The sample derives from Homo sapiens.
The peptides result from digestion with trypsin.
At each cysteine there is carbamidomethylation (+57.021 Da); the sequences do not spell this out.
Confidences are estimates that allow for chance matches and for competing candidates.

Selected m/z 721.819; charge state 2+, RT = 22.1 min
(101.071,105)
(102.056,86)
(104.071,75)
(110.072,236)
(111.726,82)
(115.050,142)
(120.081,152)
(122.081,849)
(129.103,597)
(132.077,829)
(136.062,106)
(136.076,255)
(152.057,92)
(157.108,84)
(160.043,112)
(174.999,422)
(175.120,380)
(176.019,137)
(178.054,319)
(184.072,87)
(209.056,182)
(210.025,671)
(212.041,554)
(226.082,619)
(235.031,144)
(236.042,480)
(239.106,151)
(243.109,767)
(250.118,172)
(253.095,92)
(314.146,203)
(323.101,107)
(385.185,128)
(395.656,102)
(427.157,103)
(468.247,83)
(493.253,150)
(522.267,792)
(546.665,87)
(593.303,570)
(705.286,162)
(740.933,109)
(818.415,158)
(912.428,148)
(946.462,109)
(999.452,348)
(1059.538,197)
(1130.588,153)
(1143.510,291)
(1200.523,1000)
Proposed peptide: NQGGSSW[Trp->Kynurenin]EAPYSR [fairly high]
Mods: oxidation to kynurenine on W7; Molecular formula: C60H87N19O23; Monoisotopic mass: 1441.6222 Da; Intensity explained: 40%; Bond coverage: 7 of 12; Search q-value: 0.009; Source protein: DBIRD complex subunit ZNF326 (ZNF326, Q5BKZ1); Residues: 126-138
What each peak is: 101.07 immonium Q; 102.06 immonium E; 136.08 immonium Y; 157.11 y1-H2O; 175.12 y1; 226.08 b2-NH3; 243.11 b2; 427.16 b5-NH3; 522.27 y4; 593.30 y5; 912.43 y7; 999.45 y8; 1143.51 y10; 1200.52 y11